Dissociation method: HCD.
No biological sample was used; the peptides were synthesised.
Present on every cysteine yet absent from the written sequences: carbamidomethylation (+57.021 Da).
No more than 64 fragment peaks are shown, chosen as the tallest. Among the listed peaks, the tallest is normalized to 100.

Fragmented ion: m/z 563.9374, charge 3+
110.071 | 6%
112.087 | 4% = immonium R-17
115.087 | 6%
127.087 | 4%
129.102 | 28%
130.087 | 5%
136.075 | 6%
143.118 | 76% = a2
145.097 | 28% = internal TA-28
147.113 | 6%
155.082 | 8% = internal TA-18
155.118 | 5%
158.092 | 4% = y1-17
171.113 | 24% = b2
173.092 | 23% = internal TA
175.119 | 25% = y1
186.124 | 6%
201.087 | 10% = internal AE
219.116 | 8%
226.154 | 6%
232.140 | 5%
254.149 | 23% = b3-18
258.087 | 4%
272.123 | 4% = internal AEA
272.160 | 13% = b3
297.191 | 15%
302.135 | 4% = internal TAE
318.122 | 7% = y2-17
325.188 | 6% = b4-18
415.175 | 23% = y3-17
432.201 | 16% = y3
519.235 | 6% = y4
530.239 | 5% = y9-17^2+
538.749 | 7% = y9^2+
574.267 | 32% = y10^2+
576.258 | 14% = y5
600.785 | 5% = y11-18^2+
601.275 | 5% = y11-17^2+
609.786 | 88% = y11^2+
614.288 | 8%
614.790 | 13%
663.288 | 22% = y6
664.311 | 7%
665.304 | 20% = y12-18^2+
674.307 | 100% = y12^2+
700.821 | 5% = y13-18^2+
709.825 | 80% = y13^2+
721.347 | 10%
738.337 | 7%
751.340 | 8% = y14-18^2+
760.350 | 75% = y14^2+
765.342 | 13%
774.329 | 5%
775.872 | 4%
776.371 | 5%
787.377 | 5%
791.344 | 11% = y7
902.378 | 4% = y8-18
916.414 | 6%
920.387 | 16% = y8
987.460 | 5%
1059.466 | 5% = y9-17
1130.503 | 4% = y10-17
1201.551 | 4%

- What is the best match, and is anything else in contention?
  GLTAEAAREQSGSPCR
Conf.: 0.99
Alternatives: n/a

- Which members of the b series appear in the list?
  b2 and b3.